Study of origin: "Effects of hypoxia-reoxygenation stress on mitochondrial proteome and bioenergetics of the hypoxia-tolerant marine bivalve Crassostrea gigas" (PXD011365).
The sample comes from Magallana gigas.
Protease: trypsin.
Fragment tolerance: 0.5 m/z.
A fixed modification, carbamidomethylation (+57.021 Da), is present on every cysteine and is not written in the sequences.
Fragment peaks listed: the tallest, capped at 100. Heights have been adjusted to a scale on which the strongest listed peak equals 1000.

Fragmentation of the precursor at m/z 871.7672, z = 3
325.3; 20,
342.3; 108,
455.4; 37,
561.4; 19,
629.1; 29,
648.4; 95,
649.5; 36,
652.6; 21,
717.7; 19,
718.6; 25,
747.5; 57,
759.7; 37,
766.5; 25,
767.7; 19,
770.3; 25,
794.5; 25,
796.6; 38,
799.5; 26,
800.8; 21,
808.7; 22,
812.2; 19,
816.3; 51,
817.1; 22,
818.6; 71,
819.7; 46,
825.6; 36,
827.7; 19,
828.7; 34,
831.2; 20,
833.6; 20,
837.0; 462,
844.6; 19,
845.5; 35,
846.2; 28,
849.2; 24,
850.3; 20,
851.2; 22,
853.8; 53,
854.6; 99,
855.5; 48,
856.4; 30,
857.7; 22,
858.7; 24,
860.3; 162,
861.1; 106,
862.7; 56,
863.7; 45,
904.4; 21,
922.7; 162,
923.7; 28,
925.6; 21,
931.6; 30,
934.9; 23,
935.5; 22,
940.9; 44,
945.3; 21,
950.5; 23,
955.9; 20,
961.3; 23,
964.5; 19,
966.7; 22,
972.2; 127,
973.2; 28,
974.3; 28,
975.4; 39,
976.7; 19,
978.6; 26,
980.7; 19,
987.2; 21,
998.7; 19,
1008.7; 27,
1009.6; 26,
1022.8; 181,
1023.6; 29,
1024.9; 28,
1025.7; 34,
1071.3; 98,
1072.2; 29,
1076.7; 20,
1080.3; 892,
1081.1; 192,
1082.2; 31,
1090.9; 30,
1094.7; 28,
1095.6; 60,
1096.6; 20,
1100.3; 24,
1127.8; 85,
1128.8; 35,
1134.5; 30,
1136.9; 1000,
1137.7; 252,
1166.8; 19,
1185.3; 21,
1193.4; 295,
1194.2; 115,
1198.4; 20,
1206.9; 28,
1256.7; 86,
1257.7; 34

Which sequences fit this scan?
{"NNLLDTVNVILTSDHGMTTTPNDK": "confident"}

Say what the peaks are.
y21 2+ 1136.9
y20 2+ 1080.3
y22 2+ 1193.4
y19 2+ 1022.8
y17 2+ 922.7
y18 2+ 972.2
b3 342.3
y18 3+ 648.4
y21-H2O 2+ 1127.8
b7 770.3

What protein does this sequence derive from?
Ectonucleotide pyrophosphatase/phosphodiesterase family member 5 (CGI_10026577, K1RBW3), residues 242 to 265.